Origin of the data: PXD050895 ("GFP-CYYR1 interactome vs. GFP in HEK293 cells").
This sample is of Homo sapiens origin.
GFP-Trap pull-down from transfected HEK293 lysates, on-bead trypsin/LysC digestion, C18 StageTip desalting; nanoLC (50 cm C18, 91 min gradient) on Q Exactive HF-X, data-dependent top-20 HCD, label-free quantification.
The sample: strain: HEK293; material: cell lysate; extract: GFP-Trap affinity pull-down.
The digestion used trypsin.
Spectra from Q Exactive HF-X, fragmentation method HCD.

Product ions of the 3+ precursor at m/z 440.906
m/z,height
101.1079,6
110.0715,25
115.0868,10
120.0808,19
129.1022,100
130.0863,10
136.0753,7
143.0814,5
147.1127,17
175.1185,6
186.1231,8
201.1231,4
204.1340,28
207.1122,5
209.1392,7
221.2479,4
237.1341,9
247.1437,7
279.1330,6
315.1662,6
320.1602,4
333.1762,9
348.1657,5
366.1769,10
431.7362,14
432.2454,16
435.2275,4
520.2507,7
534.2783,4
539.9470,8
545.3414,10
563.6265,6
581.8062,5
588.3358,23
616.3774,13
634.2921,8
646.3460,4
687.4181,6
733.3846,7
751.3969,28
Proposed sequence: HVEPGNAAIREK (very strong, 99%)
Modifications: none; Molecular formula: C56H93N19O18; Theoretical neutral mass: 1319.6946 Da; Explained intensity: 50%; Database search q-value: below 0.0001; From protein: Hydroxyacylglutathione hydrolase, mitochondrial (HAGH, Q16775); Location: 233-244; Species: Homo sapiens; Observed mass: 1319.696 Da; Order not fixed by the main ion series: H1-V2, P4-G5, I9-E11
Annotated peaks:
  101.1079 Imm-K
  110.0715 Imm-H
  129.1022 y(1)-H2O
  130.0863 y(1)-NH3
  147.1127 y(1)
  209.1392 a(2)
  237.1341 b(2)
  348.1657 b(3)-H2O
  366.1769 b(3)
  435.2275 parent-NH3³⁺
  520.2507 b(5)
  534.2783 y(10)-NH3²⁺
  545.3414 y(4)
  616.3774 y(5)
  634.2921 b(6)
  687.4181 y(6)
Another precursor seems to contribute: KYGVVEGK, charge 2, m/z 440.25; its peaks: y(2) 204.1340, y(3) 333.1762, y(4) 432.2454, y(6) 588.3358, b(7) 733.3846, y(7) 751.3969